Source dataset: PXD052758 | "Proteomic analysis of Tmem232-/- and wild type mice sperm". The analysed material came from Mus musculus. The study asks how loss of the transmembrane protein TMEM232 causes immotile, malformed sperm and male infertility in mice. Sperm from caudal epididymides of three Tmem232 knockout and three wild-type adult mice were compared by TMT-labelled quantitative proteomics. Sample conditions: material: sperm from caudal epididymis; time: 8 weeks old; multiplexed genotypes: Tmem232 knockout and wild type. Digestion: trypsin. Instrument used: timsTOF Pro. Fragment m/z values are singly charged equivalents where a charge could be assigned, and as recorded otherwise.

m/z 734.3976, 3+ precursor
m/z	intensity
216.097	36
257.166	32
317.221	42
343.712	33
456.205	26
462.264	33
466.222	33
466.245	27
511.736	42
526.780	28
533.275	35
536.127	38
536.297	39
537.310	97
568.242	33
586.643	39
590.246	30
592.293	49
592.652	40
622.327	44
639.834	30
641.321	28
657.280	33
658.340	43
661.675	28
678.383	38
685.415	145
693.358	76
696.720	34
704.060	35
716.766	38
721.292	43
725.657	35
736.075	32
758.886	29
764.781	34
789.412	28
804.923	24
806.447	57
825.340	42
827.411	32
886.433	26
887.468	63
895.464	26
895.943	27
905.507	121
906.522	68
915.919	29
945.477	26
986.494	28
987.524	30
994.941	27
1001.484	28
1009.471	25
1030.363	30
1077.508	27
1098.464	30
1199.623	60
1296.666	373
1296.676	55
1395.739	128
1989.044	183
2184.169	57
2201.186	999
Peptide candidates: {"LVSQHLQVPEEQQHLLFR": 0.90}
Molecular formula: C99H157N29O28; Precursor mass error: -2.0 ppm; Cleavages seen: 8 of 17; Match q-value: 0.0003; From protein: Ubiquitin-like protein 4B (Ubl4b, Q9CQ84); Position in protein: 29-46
Peak assignments:
216.097	36	?
257.166	32	?
317.221	42	?
343.712	33	?
456.205	26	?
462.264	33	?
466.222	33	?
466.245	27	?
511.736	42	?
526.780	28	y8-H2O 2+
533.275	35	?
536.127	38	?
536.297	39	?
537.310	97	?
568.242	33	?
586.643	39	?
590.246	30	?
592.293	49	?
592.652	40	?
622.327	44	b11-NH3 2+
639.834	30	y10-H2O 2+
641.321	28	?
657.280	33	?
658.340	43	?
661.675	28	?
678.383	38	b6
685.415	145	y5
693.358	76	?
696.720	34	?
704.060	35	?
716.766	38	?
721.292	43	?
725.657	35	?
736.075	32	?
758.886	29	b13 2+
764.781	34	?
789.412	28	b7-NH3
804.923	24	?
806.447	57	b7
825.340	42	?
827.411	32	b14 2+
886.433	26	?
887.468	63	y14 2+
895.464	26	?
895.943	27	?
905.507	121	b8
906.522	68	?
915.919	29	?
945.477	26	?
986.494	28	y16-NH3 2+
987.524	30	?
994.941	27	?
1001.484	28	?
1009.471	25	?
1030.363	30	?
1077.508	27	?
1098.464	30	?
1199.623	60	y9
1296.666	373	y10
1296.676	55	?
1395.739	128	y11
1989.044	183	y16
2184.169	57	?
2201.186	999	?